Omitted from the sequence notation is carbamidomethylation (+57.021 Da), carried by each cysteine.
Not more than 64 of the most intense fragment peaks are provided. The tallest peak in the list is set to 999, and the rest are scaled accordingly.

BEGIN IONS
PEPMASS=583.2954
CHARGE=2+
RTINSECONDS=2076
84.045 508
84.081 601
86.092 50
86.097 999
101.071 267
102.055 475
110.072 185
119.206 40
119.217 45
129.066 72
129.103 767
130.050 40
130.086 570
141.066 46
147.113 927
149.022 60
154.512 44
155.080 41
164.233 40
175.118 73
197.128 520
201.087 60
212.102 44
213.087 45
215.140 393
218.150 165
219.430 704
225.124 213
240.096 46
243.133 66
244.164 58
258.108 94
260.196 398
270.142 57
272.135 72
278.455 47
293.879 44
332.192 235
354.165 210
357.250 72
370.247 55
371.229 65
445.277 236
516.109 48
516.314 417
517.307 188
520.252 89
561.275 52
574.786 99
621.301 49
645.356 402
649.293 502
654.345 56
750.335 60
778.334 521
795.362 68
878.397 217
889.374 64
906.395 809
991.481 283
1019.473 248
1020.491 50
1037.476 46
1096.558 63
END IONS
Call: RDFTEEQLK (99%)
Modifications: none
Formula: C50H80N14O18
Mass error: -1.1 ppm
Bonds covered: 6 of 8
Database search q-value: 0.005
Organism: Drosophila melanogaster
Measured neutral mass: 1164.576 Da
Fragment annotation: immonium E-H2O 84.045 | immonium K-NH3 84.081 | immonium L/I 86.097 | immonium Q 101.071 | immonium E 102.055 | y1-H2O+ 129.103 | y1-NH3+ 130.086 | y1+ 147.113 | internal EQ-H2O 240.096 | internal EQ 258.108 | y2+ 260.196 | b2+ 272.135 | y3-H2O+ 370.247 | y3-NH3+ 371.229 | b4+ 520.252 | parent-NH3++ 574.786 | a5+ 621.301 | b5+ 649.293 | b6+ 778.334 | a7+ 878.397 | b7-NH3+ 889.374 | b7+ 906.395 | y8-H2O+ 991.481 | b8+ 1019.473

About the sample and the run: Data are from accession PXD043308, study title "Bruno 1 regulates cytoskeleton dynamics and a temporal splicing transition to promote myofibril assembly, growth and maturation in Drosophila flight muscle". Biological source: Drosophila melanogaster. Conditions of this sample: material: flight muscle. Protease: trypsin. Instrument: Q Exactive HF (fragmentation by HCD).